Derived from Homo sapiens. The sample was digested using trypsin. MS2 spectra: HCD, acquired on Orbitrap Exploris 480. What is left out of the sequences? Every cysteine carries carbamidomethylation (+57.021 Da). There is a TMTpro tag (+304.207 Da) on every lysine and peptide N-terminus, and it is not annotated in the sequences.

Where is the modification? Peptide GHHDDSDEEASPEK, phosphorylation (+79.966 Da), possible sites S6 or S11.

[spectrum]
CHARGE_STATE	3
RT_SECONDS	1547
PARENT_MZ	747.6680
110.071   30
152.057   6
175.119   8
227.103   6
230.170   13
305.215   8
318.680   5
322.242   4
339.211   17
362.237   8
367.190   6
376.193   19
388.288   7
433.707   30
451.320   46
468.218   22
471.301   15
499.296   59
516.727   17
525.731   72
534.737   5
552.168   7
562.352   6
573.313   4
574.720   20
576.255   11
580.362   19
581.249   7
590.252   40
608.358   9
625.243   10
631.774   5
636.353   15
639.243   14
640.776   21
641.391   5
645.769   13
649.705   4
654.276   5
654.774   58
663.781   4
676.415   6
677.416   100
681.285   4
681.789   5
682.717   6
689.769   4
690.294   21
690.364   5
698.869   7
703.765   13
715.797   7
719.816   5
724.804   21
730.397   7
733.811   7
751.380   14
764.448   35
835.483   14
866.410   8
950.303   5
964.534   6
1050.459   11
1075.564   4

Fits S6, not S11: b7++ at 574.720, y4+ at 764.448 and y5+ at 835.483. Site assignment: S6 (GHHDDS(ph)DEEASPEK).

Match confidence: secure, 99%
Fragment assignments: 110.071 (Imm-H); 227.103 (internal PE); 305.215 (intact tag); 318.680 (b3++); 339.211 (y3++); 362.237 (b1+); 367.190 (b4-H2O++); 376.193 (b4++); 433.707 (b5++); 451.320 (y1+); 468.218 (b6-H3PO4++); 471.301 (a2+); 499.296 (b2+); 525.731 (b7-H3PO4++); 562.352 (y2-H2O+); 574.720 (b7++); 580.362 (y2+); 590.252 (b8-H3PO4++); 608.358 (a3+); 636.353 (b3+); 639.243 (b8++); 654.774 (b9-H3PO4++); 677.416 (y3+); 690.294 (b10-H3PO4++); 703.765 (b9++); 733.811 (b11-H3PO4++); 751.380 (b4+); 764.448 (y4+); 835.483 (y5+); 866.410 (b5+); 964.534 (y6+); 1050.459 (b7-H3PO4+); 1075.564 (y7-H2O+)